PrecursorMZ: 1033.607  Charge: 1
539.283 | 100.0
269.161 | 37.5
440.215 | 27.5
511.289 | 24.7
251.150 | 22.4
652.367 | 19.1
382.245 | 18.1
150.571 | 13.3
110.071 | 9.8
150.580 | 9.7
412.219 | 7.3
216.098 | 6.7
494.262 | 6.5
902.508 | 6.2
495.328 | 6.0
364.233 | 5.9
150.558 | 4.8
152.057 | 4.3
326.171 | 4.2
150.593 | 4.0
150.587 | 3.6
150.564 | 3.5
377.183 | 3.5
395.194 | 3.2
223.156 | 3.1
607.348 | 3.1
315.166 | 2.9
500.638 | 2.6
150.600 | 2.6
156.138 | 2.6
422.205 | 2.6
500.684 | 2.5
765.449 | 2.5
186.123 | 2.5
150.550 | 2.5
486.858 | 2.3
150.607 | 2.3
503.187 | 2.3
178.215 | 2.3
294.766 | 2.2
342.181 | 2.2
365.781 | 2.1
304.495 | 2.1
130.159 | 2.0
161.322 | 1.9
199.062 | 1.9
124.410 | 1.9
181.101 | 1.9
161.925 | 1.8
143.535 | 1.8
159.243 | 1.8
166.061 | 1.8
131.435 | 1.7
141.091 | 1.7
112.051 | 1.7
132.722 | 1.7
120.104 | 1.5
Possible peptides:
  (-17.03)-QLTNVILHL (prob. 0.99)
Formula: C48H80N12O13; Explained intensity: 72%; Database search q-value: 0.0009; Organism: Homo sapiens; Observed mass: 1032.600 Da
Peaks accounted for: H immonium = 110.071 | int TN = 216.098 | y2-H2O = 251.150 | y2 = 269.161 | int TNV = 315.166 | b3 = 326.171 | y3-H2O = 364.233 | y3 = 382.245 | a4 = 412.219 | b4-H2O = 422.205 | b4 = 440.215 | y4 = 495.328 | a5 = 511.289 | b5 = 539.283 | b6 = 652.367 | b7 = 765.449 | b8 = 902.508

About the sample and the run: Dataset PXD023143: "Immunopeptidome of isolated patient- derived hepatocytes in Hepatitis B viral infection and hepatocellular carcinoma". Sampled organism(s): Homo sapiens. Experimental condition: extract: HLA-I bound peptides (immunoprecipitation). The experiment did not involve protease digestion of the sample. Instrument: Orbitrap Fusion Lumos; fragmentation: HCD.